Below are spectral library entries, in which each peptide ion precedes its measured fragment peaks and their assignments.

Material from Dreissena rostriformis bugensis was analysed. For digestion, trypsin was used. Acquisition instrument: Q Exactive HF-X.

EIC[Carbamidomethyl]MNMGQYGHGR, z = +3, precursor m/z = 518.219
{101.071, 0.055} <Imm-Q>
{102.055, 0.076} <a_1>
{104.053, 0.185} <Imm-M>
{110.071, 0.110} <Imm-H>
{120.081, 0.154}
{129.066, 0.150}
{129.102, 0.239}
{130.086, 0.064}
{133.043, 0.548} <Imm-C(cam)>
{136.075, 0.189} <Imm-Y>
{147.113, 0.115}
{157.097, 0.118}
{169.096, 0.057}
{170.092, 0.105}
{175.119, 0.220} <y_1>
{183.149, 0.140}
{185.090, 0.158}
{186.087, 0.050}
{186.123, 0.309}
{197.128, 0.391}
{201.069, 0.065}
{211.144, 0.103}
{214.117, 0.058}
{215.139, 0.574} <a_2>
{216.080, 0.316}
{218.096, 0.082}
{225.123, 0.075} <b_2-H2O>
{232.140, 0.176} <y_2>
{237.135, 0.055}
{238.117, 0.056}
{246.091, 0.168}
{264.083, 0.129}
{292.077, 0.106}
{295.146, 0.055} <y_5++>
{369.199, 0.120} <y_3>
{385.152, 0.252} <b_3-H2O>
{387.685, 0.088} <y_7++>
{406.120, 0.205} <internal C[Carbamidomethyl]MN>
{412.203, 0.163}
{426.220, 0.375} <y_4>
{453.205, 0.082} <y_8++>
{458.196, 0.047}
{461.734, 0.926}
{486.234, 0.052}
{510.230, 0.064} <y_9++>
{514.233, 0.058}
{538.298, 0.207}
{575.743, 0.051} <y_10++>
{589.283, 0.438} <y_5>
{595.307, 0.045}
{667.337, 0.187}
{717.343, 0.102} <y_6>
{738.376, 0.397}
{757.336, 0.085} <y_7-NH3>
{774.362, 0.598} <y_7>
{801.406, 0.048}
{807.405, 0.060}
{823.399, 0.314}
{825.407, 1.000}
{835.388, 0.067}
{905.405, 0.189} <y_8>
{922.461, 0.388}
{1002.413, 0.049} <y_9-NH3>
{1019.444, 0.167} <y_9>
Assignment confidence: 99%

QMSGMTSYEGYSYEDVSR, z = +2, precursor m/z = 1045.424
{114.159, 0.120}
{122.447, 0.101}
{126.055, 0.433}
{127.039, 0.290}
{129.102, 0.141}
{136.076, 0.135} <Imm-Y>
{138.055, 0.395}
{144.066, 0.166}
{167.081, 0.312}
{168.065, 0.291}
{171.076, 0.270}
{175.119, 0.311} <y_1>
{184.108, 0.271}
{185.093, 0.129}
{186.076, 0.325}
{204.086, 0.715}
{232.111, 0.245} <a_2>
{242.095, 0.146} <b_2-H2O>
{243.080, 0.117} <b_2-NH3>
{260.105, 0.239} <b_2>
{262.150, 0.244} <y_2>
{311.171, 0.179}
{330.110, 0.122} <b_3-NH3>
{339.163, 0.185}
{361.218, 0.496} <y_3>
{369.121, 0.237}
{387.132, 0.488} <b_4-NH3>
{410.153, 0.210}
{410.214, 0.239}
{442.172, 0.209}
{470.588, 0.134}
{476.246, 0.199} <y_4>
{511.213, 0.236}
{511.298, 0.123}
{517.191, 0.161} <b_5-H2O>
{540.125, 0.147}
{545.282, 0.268}
{601.220, 0.184}
{605.286, 0.198} <y_5>
{619.227, 0.136} <b_6-NH3>
{744.327, 0.127}
{768.358, 0.203} <y_6>
{855.385, 0.487} <y_7>
{961.437, 0.143}
{1018.438, 0.225} <y_8>
{1036.435, 0.314} <parent-H2O++>
{1036.920, 0.445} <parent-NH3++>
{1075.462, 1.000} <y_9>
{1089.570, 0.249}
{1090.559, 0.332}
{1147.096, 0.161}
{1204.506, 0.529} <y_10>
{1213.298, 0.199}
{1213.600, 0.586}
{1213.913, 0.236}
{1367.576, 0.450} <y_11>
{1454.616, 0.558} <y_12>
{1555.640, 0.423} <y_13>
{1743.735, 0.177} <y_15>
Assignment confidence: 99%

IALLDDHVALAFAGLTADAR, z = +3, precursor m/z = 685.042
{110.071, 0.068} <Imm-H>
{120.072, 0.063}
{120.081, 0.890} <Imm-F>
{129.102, 0.064}
{136.076, 0.289}
{147.112, 0.048}
{157.134, 0.208} <a_2>
{159.092, 0.048}
{175.119, 0.130} <y_1>
{185.129, 0.308} <b_2>
{191.118, 0.123} <internal AF-CO>
{197.127, 0.050}
{219.112, 0.120} <internal AF>
{246.157, 1.000} <y_2>
{276.134, 0.054} <internal FAG>
{298.213, 0.082} <b_3>
{359.027, 0.048}
{361.183, 0.082} <y_3>
{368.119, 0.052} <internal DDH>
{410.163, 0.051}
{410.222, 0.065}
{432.220, 0.151} <y_4>
{474.762, 0.065} <b_9++>
{531.303, 0.067} <b_10++>
{533.269, 0.458} <y_5>
{566.823, 0.058} <b_11++>
{580.269, 0.072}
{589.286, 0.061}
{627.378, 0.085}
{646.350, 0.136} <y_6>
{651.308, 0.111}
{689.824, 0.045}
{693.353, 0.048}
{703.249, 0.056}
{703.375, 0.765} <y_7>
{712.426, 0.052}
{719.357, 0.066}
{722.349, 0.097}
{729.320, 0.114}
{750.411, 0.057} <a_7>
{764.394, 0.164} <y_15++>
{774.412, 0.409} <y_8>
{775.404, 0.128}
{778.408, 0.099} <b_7>
{832.436, 0.104}
{835.433, 0.145}
{849.488, 0.063} <a_8>
{877.478, 0.199} <b_8>
{921.483, 0.206} <y_9>
{942.422, 0.064}
{945.518, 0.054}
{948.517, 0.434} <b_9>
{970.526, 0.051} <y_19++>
{992.522, 0.102} <y_10>
{993.508, 0.059}
{1019.555, 0.124}
{1020.540, 0.065}
{1061.593, 0.167} <b_10>
{1105.603, 0.085} <y_11>
{1106.569, 0.048}
{1132.629, 0.375} <b_11>
{1176.627, 0.126} <y_12>
{1275.719, 0.049} <y_13>
{1279.707, 0.064} <b_12>
Assignment confidence: 99%

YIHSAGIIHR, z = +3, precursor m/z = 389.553
{101.071, 0.066} <internal AG-CO>
{102.055, 0.097}
{110.072, 1.000} <Imm-H>
{112.087, 0.048} <Imm-R-NH3>
{120.081, 0.396}
{129.066, 0.054} <internal AG>
{129.102, 0.544}
{130.086, 0.083}
{131.081, 0.068} <internal SA-CO>
{136.076, 0.654} <Imm-Y>
{138.066, 0.044}
{143.117, 0.057}
{147.113, 0.108}
{156.077, 0.048}
{156.593, 0.058} <y_2++>
{158.093, 0.064} <y_1-NH3>
{159.076, 0.058} <internal SA>
{166.061, 0.088}
{175.119, 0.544} <y_1>
{192.111, 0.049}
{201.124, 0.048}
{213.135, 0.113} <y_3++>
{216.098, 0.043} <internal SAG>
{223.156, 0.048} <internal IH-CO>
{225.099, 0.186} <internal HS>
{233.164, 0.044}
{244.166, 0.086}
{246.157, 0.049}
{249.160, 0.261} <a_2>
{251.150, 0.165} <internal IH>
{252.148, 0.064}
{253.094, 0.099}
{262.148, 0.056}
{294.166, 0.047} <y_2-H2O>
{295.149, 0.086} <y_2-NH3>
{297.503, 0.077} <y_8+++>
{312.178, 0.503} <y_2>
{329.156, 0.310}
{353.157, 0.109} <internal HSAG>
{361.219, 0.075}
{383.218, 0.097}
{401.232, 0.052}
{408.233, 0.041} <y_3-NH3>
{414.210, 0.120} <b_3>
{425.261, 0.371} <y_3>
{432.257, 0.062}
{436.747, 0.111} <y_8-H2O++>
{438.246, 0.041}
{442.240, 0.142}
{445.751, 0.137} <y_8++>
{466.242, 0.142}
{489.279, 0.228}
{494.242, 0.050}
{535.298, 0.116}
{548.277, 0.099}
{560.313, 0.056}
{583.322, 0.048}
{595.366, 0.155} <y_5>
{606.338, 0.110}
{629.305, 0.186} <b_6>
{666.405, 0.171} <y_6>
{673.358, 0.050}
{753.438, 0.322} <y_7>
{763.415, 0.074}
Assignment confidence: 99%